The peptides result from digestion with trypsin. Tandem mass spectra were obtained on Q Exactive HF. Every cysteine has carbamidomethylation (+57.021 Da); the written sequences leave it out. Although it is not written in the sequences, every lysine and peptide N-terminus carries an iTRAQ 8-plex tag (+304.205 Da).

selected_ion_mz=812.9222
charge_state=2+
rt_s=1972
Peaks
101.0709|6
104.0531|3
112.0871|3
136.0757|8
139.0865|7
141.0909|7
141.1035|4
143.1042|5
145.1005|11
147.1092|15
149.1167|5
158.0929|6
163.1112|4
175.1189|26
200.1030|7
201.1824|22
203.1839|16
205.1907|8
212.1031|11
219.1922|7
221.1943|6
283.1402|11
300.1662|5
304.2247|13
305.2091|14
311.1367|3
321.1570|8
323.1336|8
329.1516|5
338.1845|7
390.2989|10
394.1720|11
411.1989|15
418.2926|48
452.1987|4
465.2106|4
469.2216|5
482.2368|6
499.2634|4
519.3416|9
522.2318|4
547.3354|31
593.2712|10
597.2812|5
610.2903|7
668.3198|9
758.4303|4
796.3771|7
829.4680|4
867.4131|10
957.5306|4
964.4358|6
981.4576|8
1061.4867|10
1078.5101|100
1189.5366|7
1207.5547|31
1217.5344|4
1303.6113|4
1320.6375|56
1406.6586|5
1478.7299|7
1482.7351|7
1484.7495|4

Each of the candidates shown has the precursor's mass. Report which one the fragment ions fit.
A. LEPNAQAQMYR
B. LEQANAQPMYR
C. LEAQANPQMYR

LEPNAQAQMYR, labeled A.

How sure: confident
Annotated peaks: 101.0709 [Q immonium]; 104.0531 [M immonium]; 112.0871 [R-NH3 immonium]; 136.0757 [Y immonium]; 158.0929 [y1-NH3+]; 175.1189 [y1+]; 200.1030 [internal AQ]; 212.1031 [internal PN]; 283.1402 [internal PNA]; 321.1570 [y2-NH3+]; 338.1845 [y2+]; 390.2989 [a1+]; 411.1989 [internal PNAQ]; 418.2926 [b1+]; 452.1987 [y3-NH3+]; 469.2216 [y3+]; 482.2368 [internal PNAQA]; 519.3416 [a2+]; 547.3354 [b2+]; 597.2812 [y4+]; 610.2903 [internal PNAQAQ]; 668.3198 [y5+]; 758.4303 [b4+]; 796.3771 [y6+]; 829.4680 [b5+]; 867.4131 [y7+]; 957.5306 [b6+]; 964.4358 [y8-NH3+]; 981.4576 [y8+]; 1061.4867 [y9-NH3+]; 1078.5101 [y9+]; 1189.5366 [y10-H2O+]; 1207.5547 [y10+]